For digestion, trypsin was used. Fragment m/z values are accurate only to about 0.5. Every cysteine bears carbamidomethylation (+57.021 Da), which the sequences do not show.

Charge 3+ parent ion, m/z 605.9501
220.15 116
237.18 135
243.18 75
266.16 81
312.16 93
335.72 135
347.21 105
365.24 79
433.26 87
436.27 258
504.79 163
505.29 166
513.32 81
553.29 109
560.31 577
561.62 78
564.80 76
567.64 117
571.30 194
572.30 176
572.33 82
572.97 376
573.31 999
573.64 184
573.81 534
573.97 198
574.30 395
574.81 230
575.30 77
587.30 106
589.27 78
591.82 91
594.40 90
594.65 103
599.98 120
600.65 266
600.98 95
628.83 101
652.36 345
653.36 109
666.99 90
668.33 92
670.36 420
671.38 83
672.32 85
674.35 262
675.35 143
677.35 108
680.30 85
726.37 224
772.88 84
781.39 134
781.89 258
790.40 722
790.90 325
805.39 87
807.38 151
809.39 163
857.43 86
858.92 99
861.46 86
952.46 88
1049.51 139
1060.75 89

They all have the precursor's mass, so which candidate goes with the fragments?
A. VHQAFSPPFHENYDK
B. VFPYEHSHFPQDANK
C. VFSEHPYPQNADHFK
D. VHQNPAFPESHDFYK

The peptide is VHQAFSPPFHENYDK (A).

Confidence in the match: 0.99
Peak labels: 237.18 b2, 335.72 b6 2+, 347.21 b3-H2O, 365.24 b3, 436.27 b4, 564.80 y9-H2O 2+, 573.31 y14 3+, 573.81 y9 2+, 599.98 p-H2O 3+, 652.36 b6-H2O, 653.36 b6-H2O 13C, 668.33 y5, 670.36 b6, 671.38 b6 13C, 726.37 y12 2+, 790.40 y13 2+, 805.39 y6, 858.92 y14 2+, 952.46 y7, 1049.51 y8